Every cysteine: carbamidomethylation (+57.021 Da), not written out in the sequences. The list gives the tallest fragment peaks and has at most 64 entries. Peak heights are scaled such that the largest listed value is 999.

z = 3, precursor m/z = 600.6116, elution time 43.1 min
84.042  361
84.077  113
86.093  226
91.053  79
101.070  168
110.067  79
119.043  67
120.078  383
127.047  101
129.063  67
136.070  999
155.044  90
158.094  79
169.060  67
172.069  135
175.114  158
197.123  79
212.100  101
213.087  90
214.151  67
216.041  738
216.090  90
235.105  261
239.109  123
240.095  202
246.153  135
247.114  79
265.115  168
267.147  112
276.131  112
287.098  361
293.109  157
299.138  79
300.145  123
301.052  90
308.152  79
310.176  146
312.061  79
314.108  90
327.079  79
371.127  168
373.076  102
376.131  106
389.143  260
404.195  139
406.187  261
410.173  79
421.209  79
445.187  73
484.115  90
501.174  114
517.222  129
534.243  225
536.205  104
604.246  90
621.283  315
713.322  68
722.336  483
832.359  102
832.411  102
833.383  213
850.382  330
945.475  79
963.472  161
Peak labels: y1+ +R 175.114, y2+ +A 246.153, y3+ +C 406.187, y4+ +Q 534.243, y5+ +S 621.283, y6+ +T 722.336, y7+ +Q 850.382, y8+ +I 963.472, b2+ +GN 172.069, b3+ +D 287.098, y1-NH3+ 158.094, y4-NH3+ 517.222, y5-NH3+ 604.246, y7-H2O+ 832.359, y7-NH3+ 833.383, y8-H2O+ 945.475, b2-NH3+ 155.044, int SQC 376.131, int FQQ 404.195, int DFF 410.173, Q-NH3 immonium 84.042, L/I immonium 86.093, Q immonium 101.070
What it could be: {"GNDFFQQIQTSQCAR": "99%"}
Formula: C75H114N24O26S; Theoretical neutral mass: 1798.8057 Da; Intensity explained: 41%; Bonds covered: 10 of 14; Order not shown by the fragments: G1-N2, F4-Q7

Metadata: Proteolysis: trypsin.